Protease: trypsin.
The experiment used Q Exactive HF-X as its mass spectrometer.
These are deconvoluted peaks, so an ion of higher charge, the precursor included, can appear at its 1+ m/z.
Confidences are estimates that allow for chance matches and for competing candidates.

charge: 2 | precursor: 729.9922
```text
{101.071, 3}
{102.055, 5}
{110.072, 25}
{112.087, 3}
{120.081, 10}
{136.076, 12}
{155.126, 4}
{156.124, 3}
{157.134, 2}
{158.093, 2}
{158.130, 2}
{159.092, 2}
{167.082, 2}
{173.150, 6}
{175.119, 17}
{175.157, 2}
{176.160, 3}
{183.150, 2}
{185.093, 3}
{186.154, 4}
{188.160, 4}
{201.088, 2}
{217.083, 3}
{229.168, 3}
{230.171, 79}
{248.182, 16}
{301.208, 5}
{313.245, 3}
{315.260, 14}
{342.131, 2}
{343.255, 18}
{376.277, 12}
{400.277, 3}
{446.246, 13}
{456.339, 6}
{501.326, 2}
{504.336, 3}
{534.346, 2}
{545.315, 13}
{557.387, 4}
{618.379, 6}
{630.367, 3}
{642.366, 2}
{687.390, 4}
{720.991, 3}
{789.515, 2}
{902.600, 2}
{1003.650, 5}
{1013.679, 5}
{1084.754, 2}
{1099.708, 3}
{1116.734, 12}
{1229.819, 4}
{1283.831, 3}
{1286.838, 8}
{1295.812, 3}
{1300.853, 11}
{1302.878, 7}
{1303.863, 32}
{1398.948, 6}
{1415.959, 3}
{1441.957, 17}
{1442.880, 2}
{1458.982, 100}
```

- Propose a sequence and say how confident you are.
  (tmt)-ILTLGK(tmt)LSR
Reliability: 99%
Could also be: n/a

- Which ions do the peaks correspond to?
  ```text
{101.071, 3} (n/a)
{102.055, 5} (n/a)
{110.072, 25} (n/a)
{112.087, 3} (imm R-17)
{120.081, 10} (n/a)
{136.076, 12} (n/a)
{155.126, 4} (n/a)
{156.124, 3} (n/a)
{157.134, 2} (n/a)
{158.093, 2} (y1-17)
{158.130, 2} (n/a)
{159.092, 2} (n/a)
{167.082, 2} (n/a)
{173.150, 6} (n/a)
{175.119, 17} (y1)
{175.157, 2} (n/a)
{176.160, 3} (n/a)
{183.150, 2} (n/a)
{185.093, 3} (n/a)
{186.154, 4} (n/a)
{188.160, 4} (n/a)
{201.088, 2} (n/a)
{217.083, 3} (n/a)
{229.168, 3} (n/a)
{230.171, 79} (intact tag)
{248.182, 16} (n/a)
{301.208, 5} (n/a)
{313.245, 3} (n/a)
{315.260, 14} (a1)
{342.131, 2} (n/a)
{343.255, 18} (b1)
{376.277, 12} (n/a)
{400.277, 3} (n/a)
{446.246, 13} (n/a)
{456.339, 6} (b2)
{501.326, 2} (n/a)
{504.336, 3} (n/a)
{534.346, 2} (n/a)
{545.315, 13} (n/a)
{557.387, 4} (b3)
{618.379, 6} (n/a)
{630.367, 3} (n/a)
{642.366, 2} (n/a)
{687.390, 4} (n/a)
{720.991, 3} (prec-18(2+))
{789.515, 2} (y5)
{902.600, 2} (y6)
{1003.650, 5} (y7)
{1013.679, 5} (n/a)
{1084.754, 2} (b6)
{1099.708, 3} (y8-17)
{1116.734, 12} (y8)
{1229.819, 4} (n/a)
{1283.831, 3} (n/a)
{1286.838, 8} (n/a)
{1295.812, 3} (n/a)
{1300.853, 11} (n/a)
{1302.878, 7} (n/a)
{1303.863, 32} (n/a)
{1398.948, 6} (n/a)
{1415.959, 3} (n/a)
{1441.957, 17} (n/a)
{1442.880, 2} (n/a)
{1458.982, 100} (prec)
```

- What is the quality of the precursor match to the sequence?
  With a calculated m/z of 729.9922, the error comes to -0.1 ppm.

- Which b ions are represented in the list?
  b1, b2, b3 and b6.

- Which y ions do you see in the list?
  y1, y5, y6, y7 and y8.